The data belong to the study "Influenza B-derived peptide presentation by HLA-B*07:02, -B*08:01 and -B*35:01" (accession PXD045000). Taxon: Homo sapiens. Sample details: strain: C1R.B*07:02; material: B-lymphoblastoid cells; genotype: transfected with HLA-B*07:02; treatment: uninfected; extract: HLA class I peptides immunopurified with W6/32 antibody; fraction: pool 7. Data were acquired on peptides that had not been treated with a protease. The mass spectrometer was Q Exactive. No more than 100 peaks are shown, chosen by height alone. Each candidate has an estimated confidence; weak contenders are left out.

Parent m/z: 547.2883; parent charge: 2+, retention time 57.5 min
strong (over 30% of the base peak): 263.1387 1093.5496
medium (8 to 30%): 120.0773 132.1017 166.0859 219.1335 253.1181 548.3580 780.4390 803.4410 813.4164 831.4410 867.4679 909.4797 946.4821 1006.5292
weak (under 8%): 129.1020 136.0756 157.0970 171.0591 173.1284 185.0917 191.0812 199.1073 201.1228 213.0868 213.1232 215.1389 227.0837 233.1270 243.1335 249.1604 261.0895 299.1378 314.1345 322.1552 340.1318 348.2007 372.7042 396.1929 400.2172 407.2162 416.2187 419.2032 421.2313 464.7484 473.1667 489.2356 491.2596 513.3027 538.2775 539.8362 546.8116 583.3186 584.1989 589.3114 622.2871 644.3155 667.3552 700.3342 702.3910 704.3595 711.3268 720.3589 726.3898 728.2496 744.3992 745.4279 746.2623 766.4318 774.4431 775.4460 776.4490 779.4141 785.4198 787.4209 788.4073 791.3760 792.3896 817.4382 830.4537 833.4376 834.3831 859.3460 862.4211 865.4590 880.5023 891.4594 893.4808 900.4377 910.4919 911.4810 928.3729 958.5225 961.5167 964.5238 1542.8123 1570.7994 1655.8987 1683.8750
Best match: SPEIRFTPF
Assignment confidence: 99%
Alternative assignments: none in contention
Mods: none | Chemical formula: C52H76N12O14 | Cleavages seen: 7 of 8 | Source protein: SWI/SNF-related matrix-associated actin-dependent regulator of chromatin subfamily A-like protein 1 (SMARCAL1, Q9NZC9) | Location: 151-159
Assigned peaks:
  263.14 y2
  831.44 b7
  909.48 y7
  803.44 a7
  813.42 b7-H2O
  1006.53 y8
  780.44 y6
  166.09 y1
  157.10 a2
  744.40 internal PEIRFT
  185.09 b2
  667.36 y5
  583.32 b5
  538.28 prec-H2O²⁺
  416.22 b7²⁺
  314.13 b3
  464.75 b8²⁺
  407.22 b7-H2O²⁺